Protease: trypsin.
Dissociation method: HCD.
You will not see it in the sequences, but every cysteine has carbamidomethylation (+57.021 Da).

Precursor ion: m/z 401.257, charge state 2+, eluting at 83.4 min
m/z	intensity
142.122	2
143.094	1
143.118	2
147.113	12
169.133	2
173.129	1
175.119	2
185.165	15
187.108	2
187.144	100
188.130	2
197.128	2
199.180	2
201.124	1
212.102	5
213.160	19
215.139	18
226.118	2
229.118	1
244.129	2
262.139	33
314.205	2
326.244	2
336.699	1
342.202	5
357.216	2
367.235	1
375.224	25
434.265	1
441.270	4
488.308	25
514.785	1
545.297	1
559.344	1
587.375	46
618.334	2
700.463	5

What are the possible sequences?
TLVLLDK 99%

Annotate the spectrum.
147.113: y1, 185.165: int(LV-28), 187.144: a2, 197.128: b2-18, 201.124: int(LD-28), 213.160: int(LV), 215.139: b2, 229.118: int(LD), 244.129: y2-18, 262.139: y2, 314.205: b3, 326.244: int(LVL), 342.202: int(LLD), 357.216: y3-18, 375.224: y3, 441.270: int(VLLD), 488.308: y4, 587.375: y5, 700.463: y6

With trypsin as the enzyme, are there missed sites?
The peptide contains none.

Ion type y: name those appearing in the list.
y1, y2, y3, y4, y5 and y6.